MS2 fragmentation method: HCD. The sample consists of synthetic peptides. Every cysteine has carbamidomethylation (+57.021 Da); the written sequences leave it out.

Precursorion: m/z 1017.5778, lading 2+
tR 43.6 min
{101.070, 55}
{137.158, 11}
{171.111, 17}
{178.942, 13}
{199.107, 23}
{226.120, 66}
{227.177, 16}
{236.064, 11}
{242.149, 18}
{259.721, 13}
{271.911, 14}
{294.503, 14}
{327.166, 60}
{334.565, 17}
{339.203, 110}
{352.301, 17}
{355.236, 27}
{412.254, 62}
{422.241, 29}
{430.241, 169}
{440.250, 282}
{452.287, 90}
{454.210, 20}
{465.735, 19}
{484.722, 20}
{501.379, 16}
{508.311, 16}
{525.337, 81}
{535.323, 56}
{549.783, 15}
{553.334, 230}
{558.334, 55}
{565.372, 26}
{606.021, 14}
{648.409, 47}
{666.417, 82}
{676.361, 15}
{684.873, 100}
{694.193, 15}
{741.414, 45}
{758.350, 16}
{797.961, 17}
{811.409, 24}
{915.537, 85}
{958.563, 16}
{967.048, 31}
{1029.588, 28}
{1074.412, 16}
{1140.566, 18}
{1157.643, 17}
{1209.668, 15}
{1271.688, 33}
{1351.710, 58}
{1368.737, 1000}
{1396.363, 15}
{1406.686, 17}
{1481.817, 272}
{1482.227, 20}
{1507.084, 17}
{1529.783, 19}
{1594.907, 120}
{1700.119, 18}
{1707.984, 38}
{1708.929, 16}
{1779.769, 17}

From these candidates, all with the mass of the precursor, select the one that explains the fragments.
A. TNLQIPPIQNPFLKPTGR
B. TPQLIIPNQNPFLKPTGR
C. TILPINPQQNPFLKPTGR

B.

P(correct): 0.99
Interpreted peaks: immonium Q 101.070, a2 171.111, b2 199.107, PQ internal 226.120, LI internal 227.177, QL internal 242.149, b3 327.166, PQL internal 339.203, QLI internal 355.236, a4 412.254, b4-H2O 422.241, y4 430.241, b4 440.250, PQLI internal 452.287, a5 525.337, b5-H2O 535.323, b5 553.334, y5 558.334, PQLII internal 565.372, b6-H2O 648.409, b6 666.417, y12-NH3++ 676.361, y12++ 684.873, y13++ 741.414, y14++ 797.961, y8 915.537, y17++ 967.048, y9 1029.588, y10 1157.643, y11 1271.688, y12-NH3 1351.710, y12 1368.737, y13 1481.817, y14 1594.907, y15 1707.984